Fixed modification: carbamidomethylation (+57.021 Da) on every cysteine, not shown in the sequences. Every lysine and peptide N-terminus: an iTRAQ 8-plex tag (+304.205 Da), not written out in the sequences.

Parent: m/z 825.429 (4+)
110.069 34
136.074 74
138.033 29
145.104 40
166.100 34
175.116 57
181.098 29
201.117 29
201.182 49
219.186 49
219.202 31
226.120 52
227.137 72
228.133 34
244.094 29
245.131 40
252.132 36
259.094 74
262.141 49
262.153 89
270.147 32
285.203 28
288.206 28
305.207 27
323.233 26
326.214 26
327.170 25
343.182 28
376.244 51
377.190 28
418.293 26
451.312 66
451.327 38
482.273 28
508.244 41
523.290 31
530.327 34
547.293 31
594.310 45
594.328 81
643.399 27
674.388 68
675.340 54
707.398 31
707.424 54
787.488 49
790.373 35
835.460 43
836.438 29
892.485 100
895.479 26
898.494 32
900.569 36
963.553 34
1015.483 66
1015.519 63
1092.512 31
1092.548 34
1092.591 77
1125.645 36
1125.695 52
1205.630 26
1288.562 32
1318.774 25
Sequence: AM[Oxidation]ALQGAEILFYPTAIGSEPQDQGLDSR
Reliability: 0.99
PTMs: oxidation on M2; Molecular formula: C137[13C]7H228N37[15N]O48S; Calculated monoisotopic mass: 3297.6494 Da; Bond coverage: 15 of 27
Marked peaks:
110.069 34 unassigned
136.074 74 immonium Y
138.033 29 unassigned
145.104 40 unassigned
166.100 34 unassigned
175.116 57 y1
181.098 29 unassigned
201.117 29 unassigned
201.182 49 unassigned
219.186 49 unassigned
219.202 31 unassigned
226.120 52 unassigned
227.137 72 unassigned
228.133 34 unassigned
244.094 29 unassigned
245.131 40 unassigned
252.132 36 unassigned
259.094 74 unassigned
262.141 49 unassigned
262.153 89 y2
270.147 32 unassigned
285.203 28 unassigned
288.206 28 unassigned
305.207 27 unassigned
323.233 26 unassigned
326.214 26 unassigned
327.170 25 unassigned
343.182 28 unassigned
376.244 51 b1
377.190 28 unassigned
418.293 26 unassigned
451.312 66 unassigned
451.327 38 unassigned
482.273 28 unassigned
508.244 41 y9^2
523.290 31 b2
530.327 34 b3-64
547.293 31 y5
594.310 45 unassigned
594.328 81 b3
643.399 27 unassigned
674.388 68 unassigned
675.340 54 y6
707.398 31 b4
707.424 54 unassigned
787.488 49 unassigned
790.373 35 y7
835.460 43 b5
836.438 29 unassigned
892.485 100 b6
895.479 26 unassigned
898.494 32 unassigned
900.569 36 unassigned
963.553 34 unassigned
1015.483 66 y9
1015.519 63 unassigned
1092.512 31 unassigned
1092.548 34 b8
1092.591 77 unassigned
1125.645 36 unassigned
1125.695 52 unassigned
1205.630 26 b9
1288.562 32 y12
1318.774 25 unassigned

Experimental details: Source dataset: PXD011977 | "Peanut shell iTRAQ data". In terms of species, the sample is from Arachis hypogaea. Sample details: run type: fraction series; material: shell; extract: high-pH reversed-phase peptide fraction; itraq channels: mixed treatment conditions. Digestion enzyme: trypsin. Analysis was carried out on TripleTOF 5600.